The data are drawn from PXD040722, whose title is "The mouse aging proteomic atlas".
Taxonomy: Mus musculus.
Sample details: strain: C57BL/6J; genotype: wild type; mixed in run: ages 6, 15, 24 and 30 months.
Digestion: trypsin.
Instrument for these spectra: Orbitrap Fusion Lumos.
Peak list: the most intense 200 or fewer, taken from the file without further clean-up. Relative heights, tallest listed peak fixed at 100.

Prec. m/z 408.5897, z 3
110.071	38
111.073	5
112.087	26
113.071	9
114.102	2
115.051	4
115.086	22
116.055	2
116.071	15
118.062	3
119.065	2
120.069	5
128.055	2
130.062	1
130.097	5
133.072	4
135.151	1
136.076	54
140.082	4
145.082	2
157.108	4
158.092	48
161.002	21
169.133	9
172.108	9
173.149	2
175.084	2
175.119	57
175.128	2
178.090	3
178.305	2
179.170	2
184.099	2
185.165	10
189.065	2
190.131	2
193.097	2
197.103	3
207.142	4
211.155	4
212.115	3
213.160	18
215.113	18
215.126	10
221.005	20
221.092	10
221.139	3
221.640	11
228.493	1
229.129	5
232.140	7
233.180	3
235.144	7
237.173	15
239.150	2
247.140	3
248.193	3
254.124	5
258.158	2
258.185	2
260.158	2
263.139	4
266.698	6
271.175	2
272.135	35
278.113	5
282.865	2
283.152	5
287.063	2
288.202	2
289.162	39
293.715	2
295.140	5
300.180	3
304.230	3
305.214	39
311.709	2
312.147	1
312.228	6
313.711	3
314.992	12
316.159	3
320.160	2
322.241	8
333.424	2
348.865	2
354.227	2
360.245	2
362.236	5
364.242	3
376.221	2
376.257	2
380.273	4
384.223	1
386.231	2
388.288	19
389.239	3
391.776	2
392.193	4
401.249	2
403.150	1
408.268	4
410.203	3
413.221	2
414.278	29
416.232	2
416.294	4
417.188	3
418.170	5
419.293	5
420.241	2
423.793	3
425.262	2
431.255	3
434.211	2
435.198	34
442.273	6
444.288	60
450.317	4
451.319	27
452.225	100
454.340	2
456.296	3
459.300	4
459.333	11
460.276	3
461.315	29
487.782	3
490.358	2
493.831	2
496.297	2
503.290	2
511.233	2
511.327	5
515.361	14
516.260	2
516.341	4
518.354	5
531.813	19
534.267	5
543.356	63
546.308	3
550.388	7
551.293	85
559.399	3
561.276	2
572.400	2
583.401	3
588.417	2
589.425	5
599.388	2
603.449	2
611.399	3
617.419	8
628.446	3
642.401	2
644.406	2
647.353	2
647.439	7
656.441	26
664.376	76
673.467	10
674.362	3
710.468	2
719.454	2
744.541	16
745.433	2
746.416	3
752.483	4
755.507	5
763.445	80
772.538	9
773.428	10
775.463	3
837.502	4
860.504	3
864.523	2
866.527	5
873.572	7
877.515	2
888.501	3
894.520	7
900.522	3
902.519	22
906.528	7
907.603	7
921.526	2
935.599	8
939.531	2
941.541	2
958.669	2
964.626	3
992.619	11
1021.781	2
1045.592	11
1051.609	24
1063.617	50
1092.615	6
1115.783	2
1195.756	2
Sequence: [TMTpro]-RVLVYGGR, almost certain, 99%
Modified residues: a TMTpro tag on the N-terminus; Calculated monoisotopic mass: 1222.7471 Da; Error: +0.2 ppm; Matched intensity: 52%; Cleavages seen: 7 of 7; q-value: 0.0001; Organism: Mus musculus; Observed mass: 1222.747 Da
Assigned peaks:
175.119,y1
232.140,y2
289.162,y3
452.225,y4
551.293,y5
664.376,y6
763.445,y7
461.315,b1
673.467,b3
772.538,b4
935.599,b5
992.619,b6
157.108,y1-H2O
158.092,y1-NH3
215.113,y2-NH3
272.135,y3-NH3
434.211,y4-H2O
435.198,y4-NH3
534.267,y5-NH3
647.353,y6-NH3
746.416,y7-NH3
543.356,b2-NH3
656.441,b3-NH3
755.507,b4-NH3
459.300,b5-H2O 2+
744.541,a4
907.603,a5
964.626,a6
115.051,internal-GG
185.165,internal-VL-CO
193.097,internal-YG-CO
213.160,internal-VL
221.092,internal-YG
235.144,internal-VY-CO
263.139,internal-VY
278.113,internal-YGG
312.228,internal-VLV
320.160,internal-VYG
376.221,internal-LVY
112.087,imm. R-NH3
136.076,imm. Y
305.214,cleaved tag
135.151,reporter